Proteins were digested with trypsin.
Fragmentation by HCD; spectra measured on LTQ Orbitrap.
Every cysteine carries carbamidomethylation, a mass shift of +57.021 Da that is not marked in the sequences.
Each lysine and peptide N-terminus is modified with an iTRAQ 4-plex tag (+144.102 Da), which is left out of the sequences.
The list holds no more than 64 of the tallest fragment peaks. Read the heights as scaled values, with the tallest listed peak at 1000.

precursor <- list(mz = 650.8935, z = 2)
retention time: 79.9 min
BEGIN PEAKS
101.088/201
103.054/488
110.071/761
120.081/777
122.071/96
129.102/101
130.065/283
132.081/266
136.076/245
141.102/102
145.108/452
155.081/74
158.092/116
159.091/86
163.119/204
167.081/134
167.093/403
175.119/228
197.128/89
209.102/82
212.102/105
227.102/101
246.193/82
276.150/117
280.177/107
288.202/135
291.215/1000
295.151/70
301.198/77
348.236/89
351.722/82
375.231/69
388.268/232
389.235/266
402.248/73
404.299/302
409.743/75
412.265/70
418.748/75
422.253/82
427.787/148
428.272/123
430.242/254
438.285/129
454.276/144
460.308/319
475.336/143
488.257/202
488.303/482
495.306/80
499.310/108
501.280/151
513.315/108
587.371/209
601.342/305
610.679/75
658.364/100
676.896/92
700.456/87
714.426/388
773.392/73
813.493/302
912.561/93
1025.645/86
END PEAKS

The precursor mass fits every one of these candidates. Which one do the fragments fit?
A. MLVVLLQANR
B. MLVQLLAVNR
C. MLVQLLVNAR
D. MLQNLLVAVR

Option A, MLVVLLQANR. Matched ions (b and y): 12 for A, 7 for B, 7 for C and 5 for D.

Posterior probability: 0.99
Annotated peaks: 175.119 -> y1, 488.257 -> y4, 601.342 -> y5, 714.426 -> y6, 813.493 -> y7, 912.561 -> y8, 1025.645 -> y9, 276.150 -> b1, 389.235 -> b2, 488.303 -> b3, 587.371 -> b4, 700.456 -> b5, 158.092 -> y1-NH3, 460.308 -> a3, 145.108 -> tag ion